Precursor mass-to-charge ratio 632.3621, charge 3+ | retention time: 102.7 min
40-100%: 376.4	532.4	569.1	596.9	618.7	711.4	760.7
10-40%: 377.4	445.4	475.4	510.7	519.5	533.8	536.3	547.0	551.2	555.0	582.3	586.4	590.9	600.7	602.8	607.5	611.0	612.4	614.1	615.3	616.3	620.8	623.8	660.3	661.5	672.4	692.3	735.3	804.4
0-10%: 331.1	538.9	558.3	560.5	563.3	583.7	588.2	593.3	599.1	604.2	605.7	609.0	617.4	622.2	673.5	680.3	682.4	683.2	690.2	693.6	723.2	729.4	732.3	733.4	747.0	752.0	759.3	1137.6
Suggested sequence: [TMT6plex]-YGIEPTM[Oxidation]VVQGVK[TMT6plex]
Reliability: 90%
Modified residues: a TMT 6/10/11-plex tag on the N-terminus, oxidation on M7 and a TMT 6/10/11-plex tag on K13; Molecular formula: C80[13C]8H145N17[15N]2O24S; Monoisotopic mass: 1894.0640 Da; Mass error: +0.3 ppm; Bonds covered: 8 of 12; Source protein: Ubiquitin-like modifier-activating enzyme 6 (UBA6, A0AVT1); Residues: 979-991; Neutral mass: 1894.064 Da; Order taken from the database: Y1-I3, P5-M7
Peak annotations: y1 (376.4) | y1 isotope (377.4) | y2 (475.4) | b7^2+ (519.5) | y3 (532.4) | b3 (563.3) | b8^2+ (569.1) | y9^2+ (602.8) | b9^2+ (618.7) | y4 (660.3) | b10^2+ (682.4) | b4 (692.3) | b11^2+ (711.4) | b12^2+ (760.7)

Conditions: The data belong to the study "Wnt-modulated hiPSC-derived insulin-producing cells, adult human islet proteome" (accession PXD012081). Taxonomy: Homo sapiens. Cells and islets lysed, FASP digestion, TMT 11-plex labelling, offline basic pH reversed-phase fractionation into 12 fractions; nanoLC (Accucore C18, 2.5 h gradient) on Orbitrap Fusion with multi-notch SPS-MS3 quantification. Experimental condition: run type: fraction series; material: hiPSC-derived pancreatic endocrine cells and adult pancreatic islets (mixed in TMT pool); extract: basic pH reversed-phase peptide fraction. Digested with trypsin. Acquired on Orbitrap Fusion with CID. Fragment m/z values are accurate only to about 0.5.